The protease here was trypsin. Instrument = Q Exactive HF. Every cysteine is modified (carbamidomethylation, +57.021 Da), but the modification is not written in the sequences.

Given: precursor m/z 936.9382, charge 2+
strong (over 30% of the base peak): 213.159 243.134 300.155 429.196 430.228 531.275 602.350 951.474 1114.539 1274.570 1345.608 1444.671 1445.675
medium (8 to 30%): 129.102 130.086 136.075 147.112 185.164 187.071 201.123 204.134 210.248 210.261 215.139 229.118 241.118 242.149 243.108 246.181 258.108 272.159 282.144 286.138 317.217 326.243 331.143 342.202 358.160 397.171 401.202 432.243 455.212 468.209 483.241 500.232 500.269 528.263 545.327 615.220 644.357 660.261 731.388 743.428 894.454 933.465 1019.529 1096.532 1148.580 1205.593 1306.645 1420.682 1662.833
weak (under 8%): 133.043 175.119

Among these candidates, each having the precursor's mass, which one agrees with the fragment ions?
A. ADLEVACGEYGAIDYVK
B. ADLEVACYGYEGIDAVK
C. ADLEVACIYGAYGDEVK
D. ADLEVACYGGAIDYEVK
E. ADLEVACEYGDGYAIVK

Option B, ADLEVACYGYEGIDAVK. Matched b and y ion counts: 10 for A, 17 for B, 10 for C, 12 for D and 10 for E.

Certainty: 0.99
Peaks accounted for: y1-H2O at 129.10, y1-NH3 at 130.09, imm(C(cam)) at 133.04, imm(Y) at 136.08, y1 at 147.11, b2 at 187.07, int. DL-CO at 201.12, int. LE-CO at 215.14, int. DL at 229.12, int. LE at 243.13, y2 at 246.18, a3 at 272.16, b3-H2O at 282.14, int. GID at 286.14, b3 at 300.16, y3 at 317.22, int. VAC at 331.14, int. LEV at 342.20, int. DLE at 358.16, a4 at 401.20, b4 at 429.20, y4 at 432.24, a5 at 500.27, b5 at 528.26, y5 at 545.33, y6 at 602.35, y7 at 731.39, y8 at 894.45, y9-H2O at 933.47, y9 at 951.47, y10-H2O at 1096.53, y10 at 1114.54, y11 at 1274.57, y12 at 1345.61, y13 at 1444.67, y13 isotope at 1445.68